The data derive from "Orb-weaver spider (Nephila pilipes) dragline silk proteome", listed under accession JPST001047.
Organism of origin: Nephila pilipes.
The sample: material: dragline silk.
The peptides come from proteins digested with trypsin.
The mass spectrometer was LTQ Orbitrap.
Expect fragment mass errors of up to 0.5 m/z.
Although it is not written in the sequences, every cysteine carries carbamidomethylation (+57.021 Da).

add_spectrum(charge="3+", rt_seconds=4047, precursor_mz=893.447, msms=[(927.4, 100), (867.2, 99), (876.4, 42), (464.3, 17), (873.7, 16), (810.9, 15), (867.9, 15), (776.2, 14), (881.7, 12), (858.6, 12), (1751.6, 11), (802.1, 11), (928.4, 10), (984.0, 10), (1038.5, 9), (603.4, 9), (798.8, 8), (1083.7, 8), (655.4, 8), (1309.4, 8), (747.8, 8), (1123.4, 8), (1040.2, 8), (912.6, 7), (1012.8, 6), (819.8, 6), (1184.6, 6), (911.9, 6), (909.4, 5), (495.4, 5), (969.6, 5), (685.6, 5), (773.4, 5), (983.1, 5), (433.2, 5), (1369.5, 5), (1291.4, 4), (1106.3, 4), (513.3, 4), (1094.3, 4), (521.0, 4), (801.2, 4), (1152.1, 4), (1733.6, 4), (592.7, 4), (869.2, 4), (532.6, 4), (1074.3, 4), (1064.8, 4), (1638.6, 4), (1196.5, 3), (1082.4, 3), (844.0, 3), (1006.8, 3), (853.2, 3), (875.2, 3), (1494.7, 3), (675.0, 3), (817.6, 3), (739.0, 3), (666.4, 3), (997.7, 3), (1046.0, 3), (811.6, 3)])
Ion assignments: y5 at 433.2, y7 at 603.4, y9 at 773.4, y11 at 927.4, y11²⁺ at 464.3, y14 at 1184.6, y14²⁺ at 592.7, y17 at 1369.5, y17²⁺ at 685.6, y19²⁺ at 798.8, y27²⁺ at 1083.7, b8 at 513.3, b16 at 1082.4, b17 at 1196.5, b18 at 1309.4, b18²⁺ at 655.4, b21 at 1494.7, b21²⁺ at 747.8, b22²⁺ at 776.2, b23 at 1638.6, b23²⁺ at 819.8, b24 at 1751.6, b24²⁺ at 876.4, b28²⁺ at 1038.5, b30²⁺ at 1123.4, b31²⁺ at 1152.1, y11-H2O at 909.4, b23-H2O²⁺ at 810.9, b24-H2O²⁺ at 867.2, y11 M+1 at 928.4
Peptide call: GGGGGGGIGGNGGGGINLGGAGSLPGGLGLGDGGK
Estimated confidence: 0.90
Lower-ranked matches: none
Mods: none
Formula: C109H180N38O41
Calculated mass: 2677.3168 Da
Explained intensity: 70%